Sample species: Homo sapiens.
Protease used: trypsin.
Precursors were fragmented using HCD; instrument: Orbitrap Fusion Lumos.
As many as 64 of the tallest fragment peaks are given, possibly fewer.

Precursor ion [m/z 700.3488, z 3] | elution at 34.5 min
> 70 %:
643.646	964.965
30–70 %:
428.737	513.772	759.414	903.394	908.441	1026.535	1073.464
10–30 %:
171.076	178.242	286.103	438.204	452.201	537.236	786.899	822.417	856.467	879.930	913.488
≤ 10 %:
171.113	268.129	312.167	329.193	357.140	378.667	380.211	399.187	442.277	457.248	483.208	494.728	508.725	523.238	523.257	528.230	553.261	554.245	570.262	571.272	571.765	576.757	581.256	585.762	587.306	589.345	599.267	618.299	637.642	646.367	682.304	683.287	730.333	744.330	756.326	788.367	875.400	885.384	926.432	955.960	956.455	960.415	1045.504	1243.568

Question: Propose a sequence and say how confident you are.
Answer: GLP(ox)GDAGREGFP(ox)GPP(ox)GFIGPR (0.90)

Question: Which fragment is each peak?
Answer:
  329.193 y3+
  442.277 y4+
  589.345 y5+
  646.367 y6+
  759.414 y7+
  380.211 y7++
  856.467 y8+
  428.737 y8++
  913.488 y9+
  457.248 y9++
  1026.535 y10+
  513.772 y10++
  587.306 y11++
  786.899 y15++
  822.417 y16++
  879.930 y17++
  908.441 y18++
  964.965 y19++
  643.646 y19+++
  171.113 b2+
  926.432 b10+
  1243.568 b13+
  312.167 y3-NH3+
  955.960 y19-H2O++
  956.455 y19-NH3++
  171.076 int. P(ox)G
  268.129 int. P(ox)GP
  286.103 int. P(ox)GD
  357.140 int. P(ox)GDA
  399.187 int. LP(ox)GD
  570.262 int. P(ox)GDAGR